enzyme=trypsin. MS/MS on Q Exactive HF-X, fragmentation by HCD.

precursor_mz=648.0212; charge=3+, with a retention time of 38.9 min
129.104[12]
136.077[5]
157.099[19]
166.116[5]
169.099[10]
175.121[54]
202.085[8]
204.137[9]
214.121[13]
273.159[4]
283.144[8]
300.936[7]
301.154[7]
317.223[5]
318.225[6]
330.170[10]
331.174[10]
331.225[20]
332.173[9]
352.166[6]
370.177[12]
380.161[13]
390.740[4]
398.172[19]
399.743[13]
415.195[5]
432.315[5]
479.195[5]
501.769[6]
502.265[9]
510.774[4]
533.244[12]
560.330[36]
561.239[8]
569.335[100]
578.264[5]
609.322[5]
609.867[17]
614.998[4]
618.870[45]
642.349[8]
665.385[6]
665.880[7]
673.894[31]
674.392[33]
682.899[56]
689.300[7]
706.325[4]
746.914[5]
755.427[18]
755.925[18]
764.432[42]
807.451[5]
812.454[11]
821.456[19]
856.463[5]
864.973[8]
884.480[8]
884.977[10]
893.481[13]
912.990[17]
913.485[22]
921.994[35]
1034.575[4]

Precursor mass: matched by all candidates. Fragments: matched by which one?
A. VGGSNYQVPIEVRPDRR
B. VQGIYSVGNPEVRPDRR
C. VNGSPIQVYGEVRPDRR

A fits best.

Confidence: 99%
Fragment annotation:
129.104 a2
136.077 imm. Y
157.099 b2
166.116 y2^2
175.121 y1
202.085 internal SN
214.121 b3
273.159 a4
283.144 b4-H2O
301.154 b4
331.225 y2
390.740 y6-H2O^2
398.172 b5-NH3
399.743 y6^2
415.195 b5
560.330 y9-H2O^2
561.239 b6-NH3
569.335 y9^2
578.264 b6
609.867 y10-H2O^2
614.998 y16^3
618.870 y10^2
642.349 prec-NH3^3
673.894 y11-H2O^2
674.392 y11-NH3^2
682.899 y11^2
689.300 b7-NH3
706.325 b7
755.427 y12-H2O^2
755.925 y12-NH3^2
764.432 y12^2
812.454 y13-H2O^2
821.456 y13^2
856.463 y14-NH3^2
864.973 y14^2
884.480 y15-H2O^2
884.977 y15-NH3^2
893.481 y15^2
912.990 y16-H2O^2
913.485 y16-NH3^2
921.994 y16^2